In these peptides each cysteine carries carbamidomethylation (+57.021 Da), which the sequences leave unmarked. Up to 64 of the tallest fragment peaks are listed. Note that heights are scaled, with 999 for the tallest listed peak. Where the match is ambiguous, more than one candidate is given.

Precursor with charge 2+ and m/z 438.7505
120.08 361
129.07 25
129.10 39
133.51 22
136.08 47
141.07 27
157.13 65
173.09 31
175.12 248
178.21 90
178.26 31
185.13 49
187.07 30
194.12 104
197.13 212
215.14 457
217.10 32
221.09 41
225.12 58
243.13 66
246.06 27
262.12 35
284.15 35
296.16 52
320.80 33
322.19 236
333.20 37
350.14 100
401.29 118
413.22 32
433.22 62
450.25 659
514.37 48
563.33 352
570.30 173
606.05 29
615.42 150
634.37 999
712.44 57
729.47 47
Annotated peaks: y1 +R = 175.12, y2 +F = 322.19, y3 +Q = 450.25, y4 +L = 563.33, y5 +A = 634.37, b2 +EL = 243.13, y3-NH3 = 433.22, b2-H2O = 225.12, b3-H2O = 296.16, a2 = 215.14, internal LA-CO = 157.13, internal LA = 185.13, imm(F) = 120.08
Leading candidate: ELALQFR
Posterior probability: 95%
Alternative assignments: none found
Matched intensity: 69%; From protein: Nucleoprotein TPR (LOC113495827, A0A7E5VQQ7); Protein positions: 182-188; Taxon: Trichoplusia ni

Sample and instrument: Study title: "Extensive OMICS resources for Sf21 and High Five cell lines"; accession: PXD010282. The study covers Spodoptera frugiperda and Trichoplusia ni. Digestion was done with trypsin. Fragment peaks have been charge-reduced to 1+ wherever their charge could be determined.